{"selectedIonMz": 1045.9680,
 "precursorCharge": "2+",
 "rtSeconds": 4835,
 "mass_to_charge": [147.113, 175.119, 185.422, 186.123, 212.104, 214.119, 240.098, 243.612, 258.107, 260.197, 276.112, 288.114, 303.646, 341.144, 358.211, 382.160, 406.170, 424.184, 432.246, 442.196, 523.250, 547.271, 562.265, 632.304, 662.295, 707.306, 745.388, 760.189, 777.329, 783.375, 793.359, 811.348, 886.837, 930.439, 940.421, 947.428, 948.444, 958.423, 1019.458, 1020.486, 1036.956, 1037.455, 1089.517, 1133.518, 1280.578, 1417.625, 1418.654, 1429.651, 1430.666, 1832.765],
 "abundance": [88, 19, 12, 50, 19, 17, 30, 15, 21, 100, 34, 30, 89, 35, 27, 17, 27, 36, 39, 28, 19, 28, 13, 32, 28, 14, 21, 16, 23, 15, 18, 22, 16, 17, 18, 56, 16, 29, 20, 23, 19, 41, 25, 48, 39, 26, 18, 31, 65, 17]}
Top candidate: EQTTVDHFWGLDDDGDLK (very high)
PTMs: none
Bonds covered: 11 of 17
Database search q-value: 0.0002
Order not fixed by the main ion series: E1-Q2, T3-D6, G10-L11, G15-D16
Assignments: 147.113: y1 | 240.098: b2-H2O | 258.107: b2 | 260.197: y2 | 341.144: b3-H2O | 432.246: y4 | 442.196: b4-H2O | 547.271: y5 | 662.295: y6 | 777.329: y7 | 793.359: b7-H2O | 811.348: b7 | 940.421: b8-H2O | 947.428: y9 | 958.423: b8 | 1036.956: parent-H2O++ | 1037.455: parent-NH3++ | 1133.518: y10 | 1280.578: y11 | 1417.625: y12 | 1429.651: b12

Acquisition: Organisms in this study: Caenorhabditis elegans and Homo sapiens. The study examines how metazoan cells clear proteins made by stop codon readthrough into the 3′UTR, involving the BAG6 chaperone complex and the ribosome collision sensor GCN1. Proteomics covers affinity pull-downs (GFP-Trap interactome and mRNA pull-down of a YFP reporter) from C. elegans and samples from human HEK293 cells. The digestion used trypsin. Fragmentation by HCD; spectra measured on Q Exactive HF.